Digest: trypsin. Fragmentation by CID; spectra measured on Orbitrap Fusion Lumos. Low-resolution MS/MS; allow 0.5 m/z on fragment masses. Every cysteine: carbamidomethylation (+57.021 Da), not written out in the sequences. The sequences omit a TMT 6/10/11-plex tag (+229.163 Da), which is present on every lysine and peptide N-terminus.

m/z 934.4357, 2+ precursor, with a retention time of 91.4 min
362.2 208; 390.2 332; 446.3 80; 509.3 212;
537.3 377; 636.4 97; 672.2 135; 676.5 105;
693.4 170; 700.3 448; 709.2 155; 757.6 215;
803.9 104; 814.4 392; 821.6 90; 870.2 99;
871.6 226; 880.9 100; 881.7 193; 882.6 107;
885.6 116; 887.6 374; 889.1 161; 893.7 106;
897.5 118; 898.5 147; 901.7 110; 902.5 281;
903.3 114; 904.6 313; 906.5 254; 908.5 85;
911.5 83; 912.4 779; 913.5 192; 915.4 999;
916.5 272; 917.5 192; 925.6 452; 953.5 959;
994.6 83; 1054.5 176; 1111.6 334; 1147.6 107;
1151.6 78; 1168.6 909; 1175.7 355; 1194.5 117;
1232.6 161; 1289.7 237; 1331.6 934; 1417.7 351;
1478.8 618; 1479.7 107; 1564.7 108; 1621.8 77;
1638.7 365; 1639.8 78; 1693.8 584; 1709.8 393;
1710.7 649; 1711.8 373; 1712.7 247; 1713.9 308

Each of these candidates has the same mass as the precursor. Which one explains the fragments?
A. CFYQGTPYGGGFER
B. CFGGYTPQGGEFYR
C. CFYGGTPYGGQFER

Pick C, CFYGGTPYGGQFER. The matched b and y ions number 11 for A, 9 for B and 20 for C.

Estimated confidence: almost certain
Labelled peaks:
- 362.2: a_1
- 390.2: b_1
- 509.3: a_2
- 537.3: b_2
- 636.4: y_5
- 672.2: a_3
- 693.4: y_6
- 700.3: b_3
- 814.4: b_5
- 897.5: b_6-H2O
- 915.4: b_6
- 916.5: b_6 13C
- 925.6: p-H2O^2
- 953.5: y_8
- 994.6: b_7-H2O
- 1054.5: y_9
- 1111.6: y_10
- 1147.6: a_8
- 1151.6: y_11-NH3
- 1168.6: y_11
- 1175.7: b_8
- 1232.6: b_9
- 1289.7: b_10
- 1331.6: y_12
- 1417.7: b_11
- 1478.8: y_13
- 1479.7: y_13 13C
- 1564.7: b_12
- 1693.8: b_13